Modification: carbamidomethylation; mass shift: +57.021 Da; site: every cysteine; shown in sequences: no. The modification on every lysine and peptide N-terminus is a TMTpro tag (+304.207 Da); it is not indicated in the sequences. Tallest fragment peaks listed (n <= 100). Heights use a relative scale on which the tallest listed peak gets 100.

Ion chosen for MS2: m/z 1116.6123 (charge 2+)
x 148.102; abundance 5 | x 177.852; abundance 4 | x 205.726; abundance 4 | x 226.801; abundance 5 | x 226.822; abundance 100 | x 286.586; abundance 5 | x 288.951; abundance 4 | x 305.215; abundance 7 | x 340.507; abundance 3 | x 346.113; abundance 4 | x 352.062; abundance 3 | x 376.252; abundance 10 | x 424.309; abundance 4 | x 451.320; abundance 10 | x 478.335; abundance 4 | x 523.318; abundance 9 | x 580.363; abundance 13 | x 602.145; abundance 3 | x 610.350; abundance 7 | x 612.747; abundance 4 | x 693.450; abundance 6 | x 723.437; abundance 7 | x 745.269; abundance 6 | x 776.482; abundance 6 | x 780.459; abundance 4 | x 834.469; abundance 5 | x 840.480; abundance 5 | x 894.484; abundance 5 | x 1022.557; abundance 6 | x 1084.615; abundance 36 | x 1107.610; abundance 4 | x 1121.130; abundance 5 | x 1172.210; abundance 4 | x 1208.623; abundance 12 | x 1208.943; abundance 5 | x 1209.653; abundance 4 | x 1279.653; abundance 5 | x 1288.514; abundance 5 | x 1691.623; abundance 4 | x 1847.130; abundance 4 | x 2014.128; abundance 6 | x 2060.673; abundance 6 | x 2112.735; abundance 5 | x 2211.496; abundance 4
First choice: AFSIGGGQADALM(ox)LEK - very high
PTMs: oxidation on M13
Intensity explained: 40%
Order not shown by the fragments: G6-Q8, A9-D10
Labelled peaks:
ion	m/z
cleaved tag	305.215
b1	376.252
y1	451.320
b2	523.318
y2	580.363
b3	610.350
y3	693.450
b4	723.437
y4-CH4SO	776.482
b5	780.459
y4	840.480
b8	1022.557
precursor-CH4SO++	1084.615
precursor-H2O++	1107.610
b10	1208.623
b11	1279.653

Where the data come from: Proteolytic enzyme: trypsin. The mass spectrometer used for acquisition was Orbitrap Fusion Lumos.